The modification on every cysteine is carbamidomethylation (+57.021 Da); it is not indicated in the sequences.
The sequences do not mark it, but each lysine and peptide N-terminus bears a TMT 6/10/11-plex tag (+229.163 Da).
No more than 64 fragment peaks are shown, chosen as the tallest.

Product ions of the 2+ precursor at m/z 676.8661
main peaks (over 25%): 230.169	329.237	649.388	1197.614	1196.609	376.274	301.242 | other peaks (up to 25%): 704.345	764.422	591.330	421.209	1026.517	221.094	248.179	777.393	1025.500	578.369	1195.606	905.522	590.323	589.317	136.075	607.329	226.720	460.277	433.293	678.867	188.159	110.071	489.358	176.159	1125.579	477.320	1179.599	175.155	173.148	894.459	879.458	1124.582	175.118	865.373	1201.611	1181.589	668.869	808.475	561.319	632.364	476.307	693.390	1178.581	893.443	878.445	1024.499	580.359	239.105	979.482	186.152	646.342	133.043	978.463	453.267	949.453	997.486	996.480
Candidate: VMEN[Deamidated]CLK (confidence 0.99)
Mods: deamidation on N4
Molecular formula: C52[13C]8H103N11[15N]2O17S2
Calculated monoisotopic mass: 1351.7245 Da
Mass error: -5.1 ppm
Matched intensity: 41%
Bond coverage: 6 of 6
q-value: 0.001
From protein: GDP-mannose 3,5-epimerase (At5g28840, Q93VR3)
Residues: 81-87
Precursor neutral mass: 1351.718 Da
Peaks accounted for: 133.043 -> immonium C(cam); 230.169 -> cleaved tag; 301.242 -> a1+; 329.237 -> b1+; 376.274 -> y1+; 460.277 -> b2+; 489.358 -> y2+; 561.319 -> a3+; 589.317 -> b3+; 632.364 -> y3-NH3+; 649.388 -> y3+; 704.345 -> b4+; 1024.499 -> y6+

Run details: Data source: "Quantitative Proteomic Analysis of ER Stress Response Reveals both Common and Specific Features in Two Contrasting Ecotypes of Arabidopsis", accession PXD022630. Source species: Arabidopsis thaliana. Experimental condition: material: whole seedlings. The sample was digested using trypsin. Fragmentation was carried out by HCD, with Q Exactive as the instrument.